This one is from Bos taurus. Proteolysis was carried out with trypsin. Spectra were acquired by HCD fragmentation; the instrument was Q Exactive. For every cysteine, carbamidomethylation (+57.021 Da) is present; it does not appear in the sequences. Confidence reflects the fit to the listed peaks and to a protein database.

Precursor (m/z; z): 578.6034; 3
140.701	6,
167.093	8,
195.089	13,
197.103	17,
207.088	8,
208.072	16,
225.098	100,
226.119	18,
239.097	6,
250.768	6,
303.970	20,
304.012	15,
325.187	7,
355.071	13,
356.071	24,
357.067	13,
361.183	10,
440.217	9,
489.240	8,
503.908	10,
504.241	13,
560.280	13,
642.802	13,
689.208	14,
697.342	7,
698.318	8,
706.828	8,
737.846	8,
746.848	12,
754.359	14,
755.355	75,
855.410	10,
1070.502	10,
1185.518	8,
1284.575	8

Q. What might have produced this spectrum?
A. SHPQVN[Deamidated]SQTGHAQGER (highly likely, 90%) / SHPQVNSQ[Deamidated]TGHAQGER (less likely, 5%)

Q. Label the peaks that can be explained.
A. 167.09 [internal GH-CO]; 195.09 [internal GH]; 197.10 [a2]; 207.09 [b2-H2O]; 225.10 [b2]; 226.12 [internal PQ]; 325.19 [internal PQV]; 361.18 [y3]; 440.22 [internal PQVN[Deamidated]]; 489.24 [y4]; 503.91 [y14³⁺]; 504.24 [y14³⁺ iso1]; 560.28 [y5]; 642.80 [y12²⁺]; 697.34 [y6]; 698.32 [y13-NH3²⁺]; 706.83 [y13²⁺]; 746.85 [y14-NH3²⁺]; 754.36 [y7]; 755.36 [y14²⁺]; 855.41 [y8]; 1070.50 [y10]; 1185.52 [y11]; 1284.58 [y12]